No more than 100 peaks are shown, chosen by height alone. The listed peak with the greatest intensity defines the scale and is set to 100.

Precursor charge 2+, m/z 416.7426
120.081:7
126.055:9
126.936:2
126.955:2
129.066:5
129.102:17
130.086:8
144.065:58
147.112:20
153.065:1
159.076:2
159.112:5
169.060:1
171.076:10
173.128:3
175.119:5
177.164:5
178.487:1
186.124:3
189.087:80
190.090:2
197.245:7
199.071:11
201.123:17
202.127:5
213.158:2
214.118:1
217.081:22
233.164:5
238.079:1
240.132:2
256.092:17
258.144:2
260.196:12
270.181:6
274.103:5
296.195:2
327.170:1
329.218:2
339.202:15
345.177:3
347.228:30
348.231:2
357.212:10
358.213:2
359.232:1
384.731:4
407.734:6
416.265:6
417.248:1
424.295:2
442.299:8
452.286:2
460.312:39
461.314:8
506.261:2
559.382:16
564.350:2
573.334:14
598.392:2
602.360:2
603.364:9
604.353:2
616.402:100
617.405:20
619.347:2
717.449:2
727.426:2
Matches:
* DTGVLSLK [99%]
Modifications: none | Error: +0.6 ppm | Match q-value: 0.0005
Labelled peaks: 616.402 [y(6)], 189.087 [a(2)], 460.312 [y(4)], 347.228 [y(3)], 217.081 [b(2)], 147.112 [y(1)], 617.405 [y(6) isotope], 129.102 [y(1)-H2O], 201.123 [internal-LS], 256.092 [b(3)-H2O], 559.382 [y(5)], 260.196 [y(2)], 199.071 [b(2)-H2O], 357.212 [internal-GVLS], 130.086 [y(1)-NH3], 442.299 [y(4)-H2O], 461.314 [y(4) isotope], 407.734 [precursor-H2O^2], 270.181 [internal-GVL], 274.103 [b(3)], 202.127 [internal-LS isotope], 173.128 [internal-LS-CO], 258.144 [internal-TGV], 190.090 [a(2) isotope], 159.076 [internal-TG], 348.231 [y(3) isotope], 329.218 [y(3)-H2O], 213.158 [internal-VL], 717.449 [y(7)], 240.132 [internal-TGV-H2O], 598.392 [y(6)-H2O], 358.213 [internal-GVLS isotope], 359.232 [y(7)^2]

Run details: Digestion protease: trypsin. Fragmentation: HCD.